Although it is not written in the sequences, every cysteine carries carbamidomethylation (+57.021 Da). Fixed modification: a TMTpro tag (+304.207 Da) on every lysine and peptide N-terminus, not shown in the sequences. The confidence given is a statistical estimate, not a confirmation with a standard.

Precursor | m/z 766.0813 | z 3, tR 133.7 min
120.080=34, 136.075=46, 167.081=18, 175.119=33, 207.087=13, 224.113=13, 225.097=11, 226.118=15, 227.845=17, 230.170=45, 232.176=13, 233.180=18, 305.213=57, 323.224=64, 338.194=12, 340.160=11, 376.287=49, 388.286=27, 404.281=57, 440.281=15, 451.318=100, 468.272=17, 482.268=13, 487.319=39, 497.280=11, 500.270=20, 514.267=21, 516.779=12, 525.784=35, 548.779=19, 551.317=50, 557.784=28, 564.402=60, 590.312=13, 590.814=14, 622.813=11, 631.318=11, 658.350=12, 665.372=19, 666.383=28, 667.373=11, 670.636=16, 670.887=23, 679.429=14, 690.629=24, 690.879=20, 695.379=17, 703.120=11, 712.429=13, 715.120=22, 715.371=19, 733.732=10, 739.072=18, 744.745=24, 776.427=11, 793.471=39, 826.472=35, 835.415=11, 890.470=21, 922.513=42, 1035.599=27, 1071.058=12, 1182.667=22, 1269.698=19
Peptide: VM[Oxidation]PQNHSFLENDLK [99%]
Modifications: oxidation on M2
Calculated mass: 2295.2178 Da
Share of listed intensity explained: 53%
Cleavages seen: 12 of 13
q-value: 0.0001
From protein: ATPase PAAT (PAAT, Q9H8K7)
Protein's organism: Homo sapiens
Peak labels:
120.080=34 "imm. F", 136.075=46 "?", 167.081=18 "?", 175.119=33 "?", 207.087=13 "internal HS-H2O", 224.113=13 "?", 225.097=11 "internal HS", 226.118=15 "internal PQ", 227.845=17 "?", 230.170=45 "?", 232.176=13 "?", 233.180=18 "?", 305.213=57 "tag ion", 323.224=64 "?", 338.194=12 "?", 340.160=11 "internal PQN", 376.287=49 "a1", 388.286=27 "?", 404.281=57 "b1", 440.281=15 "?", 451.318=100 "y1", 468.272=17 "?", 482.268=13 "?", 487.319=39 "b2-CH4SO", 497.280=11 "?", 500.270=20 "?", 514.267=21 "b6++", 516.779=12 "?", 525.784=35 "?", 548.779=19 "b7-H2O++", 551.317=50 "b2", 557.784=28 "b7++", 564.402=60 "y2", 590.312=13 "?", 590.814=14 "?", 622.813=11 "?", 631.318=11 "b8++", 658.350=12 "?", 665.372=19 "?", 666.383=28 "?", 667.373=11 "?", 670.636=16 "?", 670.887=23 "?", 679.429=14 "y3", 690.629=24 "?", 690.879=20 "?", 695.379=17 "?", 703.120=11 "?", 712.429=13 "b4-CH4SO", 715.120=22 "?", 715.371=19 "?", 733.732=10 "?", 739.072=18 "?", 744.745=24 "precursor-CH4SO+++", 776.427=11 "b4", 793.471=39 "y4", 826.472=35 "b5-CH4SO", 835.415=11 "?", 890.470=21 "b5", 922.513=42 "y5", 1035.599=27 "y6", 1071.058=12 "?", 1182.667=22 "y7", 1269.698=19 "y8"

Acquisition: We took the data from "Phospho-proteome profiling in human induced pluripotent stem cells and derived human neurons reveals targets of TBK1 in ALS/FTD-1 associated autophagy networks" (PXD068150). The sample comes from Homo sapiens. The sample: method: TMTpro 18-plex, Orbitrap HCD MS2. Cleaved with trypsin. Peptide fragmentation: HCD.